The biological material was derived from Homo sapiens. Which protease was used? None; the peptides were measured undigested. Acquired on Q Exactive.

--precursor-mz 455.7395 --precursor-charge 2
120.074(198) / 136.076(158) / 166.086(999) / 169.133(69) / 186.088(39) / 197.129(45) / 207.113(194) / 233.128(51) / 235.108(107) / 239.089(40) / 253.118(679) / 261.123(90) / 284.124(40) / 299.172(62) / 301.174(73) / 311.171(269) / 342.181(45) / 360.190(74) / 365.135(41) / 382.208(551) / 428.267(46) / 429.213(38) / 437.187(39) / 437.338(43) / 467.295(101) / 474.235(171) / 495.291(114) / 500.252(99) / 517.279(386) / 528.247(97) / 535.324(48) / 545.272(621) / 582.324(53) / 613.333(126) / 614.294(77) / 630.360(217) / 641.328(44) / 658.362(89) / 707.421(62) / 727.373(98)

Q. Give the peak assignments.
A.
ion	m/z
immonium Y	136.08
y_1	166.09
int. PV-CO	169.13
int. NA	186.09
int. PV	197.13
a_2	233.13
y_2-H2O	235.11
y_2	253.12
b_2	261.12
int. NAI	299.17
int. PVN	311.17
b_3-H2O	342.18
b_3	360.19
int. PVNA	382.21
b_4	474.24
int. PVNAI	495.29
a_5	517.28
b_5-NH3	528.25
b_5	545.27
int. PVNAIS	582.32
a_6	630.36
b_6-NH3	641.33
b_6	658.36
b_7-H2O	727.37

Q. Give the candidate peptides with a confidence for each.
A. YPVNAISF, almost certain, 99%

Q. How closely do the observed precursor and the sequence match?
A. Error +5.3 ppm vs. calculated m/z 455.7371.

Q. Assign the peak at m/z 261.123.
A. For m/z 261.123, the assignment is b_2: the first 2 residues (YP), charge 1+.

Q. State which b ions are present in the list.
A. b2, b3, b4, b5 and b6.